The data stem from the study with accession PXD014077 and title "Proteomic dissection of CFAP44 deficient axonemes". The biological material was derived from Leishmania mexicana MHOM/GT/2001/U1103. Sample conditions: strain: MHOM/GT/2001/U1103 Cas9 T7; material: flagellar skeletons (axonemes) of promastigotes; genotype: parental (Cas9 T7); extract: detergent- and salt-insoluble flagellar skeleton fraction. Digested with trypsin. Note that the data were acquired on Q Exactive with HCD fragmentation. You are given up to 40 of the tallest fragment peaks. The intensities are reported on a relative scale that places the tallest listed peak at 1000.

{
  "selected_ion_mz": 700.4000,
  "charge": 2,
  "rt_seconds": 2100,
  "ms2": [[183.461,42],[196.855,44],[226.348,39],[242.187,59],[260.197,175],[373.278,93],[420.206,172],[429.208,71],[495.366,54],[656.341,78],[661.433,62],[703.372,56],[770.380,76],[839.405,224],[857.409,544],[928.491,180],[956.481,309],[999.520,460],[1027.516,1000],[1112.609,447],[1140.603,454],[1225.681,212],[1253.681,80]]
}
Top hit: RLQEENSVALLK - confident, 99%
Modifications: none; Chemical formula: C60H106N18O20; Precursor error: +1.7 ppm; Order not shown by the fragments: R1-E5
Matched peaks: b9 at 1027.516, b7 at 857.409, a9 at 999.520, b10 at 1140.603, y10-H2O at 1112.609, b8 at 956.481, b7-H2O at 839.405, y11-H2O at 1225.681, y2 at 260.197, b7-H2O++ at 420.206, y3 at 373.278, b11 at 1253.681, b5 at 656.341, b6 at 770.380, b7++ at 429.208, y2-H2O at 242.187